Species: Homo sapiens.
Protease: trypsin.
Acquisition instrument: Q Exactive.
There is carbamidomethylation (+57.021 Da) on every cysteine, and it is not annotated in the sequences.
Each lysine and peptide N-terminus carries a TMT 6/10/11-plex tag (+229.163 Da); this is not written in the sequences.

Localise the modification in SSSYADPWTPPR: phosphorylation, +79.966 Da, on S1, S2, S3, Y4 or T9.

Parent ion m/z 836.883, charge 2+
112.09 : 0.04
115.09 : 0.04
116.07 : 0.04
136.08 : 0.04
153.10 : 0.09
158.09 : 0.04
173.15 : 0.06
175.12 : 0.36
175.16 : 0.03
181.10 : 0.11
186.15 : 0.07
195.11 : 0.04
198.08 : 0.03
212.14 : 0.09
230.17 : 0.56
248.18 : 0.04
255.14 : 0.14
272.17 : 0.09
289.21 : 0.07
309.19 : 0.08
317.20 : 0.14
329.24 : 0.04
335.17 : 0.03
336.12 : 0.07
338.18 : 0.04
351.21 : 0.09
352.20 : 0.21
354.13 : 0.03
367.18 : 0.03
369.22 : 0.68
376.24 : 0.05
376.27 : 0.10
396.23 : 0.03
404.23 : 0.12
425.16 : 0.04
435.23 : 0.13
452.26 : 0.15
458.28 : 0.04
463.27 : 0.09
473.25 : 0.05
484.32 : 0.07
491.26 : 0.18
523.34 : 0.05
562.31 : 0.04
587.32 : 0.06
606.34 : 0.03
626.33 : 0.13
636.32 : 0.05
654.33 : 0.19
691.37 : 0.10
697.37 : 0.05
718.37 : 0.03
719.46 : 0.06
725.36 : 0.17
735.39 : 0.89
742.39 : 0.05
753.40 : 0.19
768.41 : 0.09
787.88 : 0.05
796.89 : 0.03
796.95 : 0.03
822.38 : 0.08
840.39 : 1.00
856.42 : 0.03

It is on T9, making the peptide SSSYADPWT(ph)PPR. Take b4 at 654.33, b5 at 725.36 and b6 at 840.39: this evidence fits T9 and not Y4. The assignment to T9 agrees with b3 at 491.26, b4 at 654.33 and b6 at 840.39, while the assignment to S3 does not. ion(s): b3 at 491.26, b4 at 654.33 and b6 at 840.39 | fits: T9 | does not fit: S2.

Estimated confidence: 99%
Peaks accounted for: 112.09 -> R-NH3 immonium, 136.08 -> Y immonium, 158.09 -> y1-NH3, 175.12 -> y1, 195.11 -> internal PP, 230.17 -> cleaved tag, 255.14 -> y2-NH3, 272.17 -> y2, 289.21 -> a1, 317.20 -> b1, 351.21 -> y3-H2O, 352.20 -> y3-NH3, 369.22 -> y3, 376.24 -> a2, 404.23 -> b2, 452.26 -> y4-H3PO4, 463.27 -> a3, 473.25 -> b3-H2O, 491.26 -> b3, 626.33 -> a4, 636.32 -> b4-H2O, 654.33 -> b4, 697.37 -> a5, 725.36 -> b5, 735.39 -> y6-H3PO4, 822.38 -> b6-H2O, 840.39 -> b6